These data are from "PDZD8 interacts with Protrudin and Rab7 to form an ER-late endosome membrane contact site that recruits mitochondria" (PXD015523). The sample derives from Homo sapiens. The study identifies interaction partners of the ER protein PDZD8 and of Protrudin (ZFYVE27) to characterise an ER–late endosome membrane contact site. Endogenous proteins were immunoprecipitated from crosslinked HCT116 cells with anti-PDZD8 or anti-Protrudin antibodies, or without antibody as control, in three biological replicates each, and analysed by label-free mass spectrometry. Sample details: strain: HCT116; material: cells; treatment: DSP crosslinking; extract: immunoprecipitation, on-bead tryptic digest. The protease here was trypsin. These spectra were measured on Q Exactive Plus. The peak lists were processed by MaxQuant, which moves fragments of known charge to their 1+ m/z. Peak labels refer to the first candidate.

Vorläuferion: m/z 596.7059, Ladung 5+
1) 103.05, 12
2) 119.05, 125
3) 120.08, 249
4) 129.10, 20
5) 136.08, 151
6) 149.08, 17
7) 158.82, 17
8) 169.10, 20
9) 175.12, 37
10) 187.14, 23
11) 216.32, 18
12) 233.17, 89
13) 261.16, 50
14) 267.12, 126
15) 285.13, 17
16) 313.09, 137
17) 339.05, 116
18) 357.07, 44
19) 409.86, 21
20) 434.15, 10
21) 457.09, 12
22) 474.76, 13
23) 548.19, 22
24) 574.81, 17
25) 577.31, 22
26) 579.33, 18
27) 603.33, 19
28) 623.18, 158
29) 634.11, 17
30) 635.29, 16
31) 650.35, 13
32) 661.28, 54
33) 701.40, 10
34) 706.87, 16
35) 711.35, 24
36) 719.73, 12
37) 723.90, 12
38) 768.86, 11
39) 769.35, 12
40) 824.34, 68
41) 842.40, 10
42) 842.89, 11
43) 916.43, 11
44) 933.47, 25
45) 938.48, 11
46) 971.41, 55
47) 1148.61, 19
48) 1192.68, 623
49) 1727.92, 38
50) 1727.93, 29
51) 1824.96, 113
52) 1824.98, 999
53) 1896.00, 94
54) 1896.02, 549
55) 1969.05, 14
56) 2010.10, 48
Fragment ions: 175.12 = y1 +R, 938.48 = y7, 1148.61 = y9 +PL, 574.81 = y9++, 723.90 = y12++ +GLK, 1727.93 = y15 +SGH, 1824.98 = y16 +P, 1896.02 = y17 +A, 548.19 = b4, 661.28 = b5 +L, 824.34 = b6 +Y, 971.41 = b7 +F, 169.10 = int AP, 233.17 = int FI-CO, 261.16 = int FI, 434.15 = int C[+57.0215]C[+57.0215]L, 120.08 = imm F, 136.08 = imm Y
Sequence: VQC[+57.0215]C[+57.0215]LYFIAPSGHGLKPLDIEFMKR [very likely, 90%]
Modifications: carbamidomethylation on C3 and carbamidomethylation on C4
Elemental formula: C135H211N35O35S3
Theoretical neutral mass: 2978.4969 Da
Precursor mass error: -1.3 ppm
Share of listed intensity explained: 54%
From protein: Septin-7 (SEPTIN7, Q16181)
Protein's organism: Homo sapiens
Order not fixed by the main ion series: V1-C4, S11-H13, G14-K16, P17-L18, D19-K24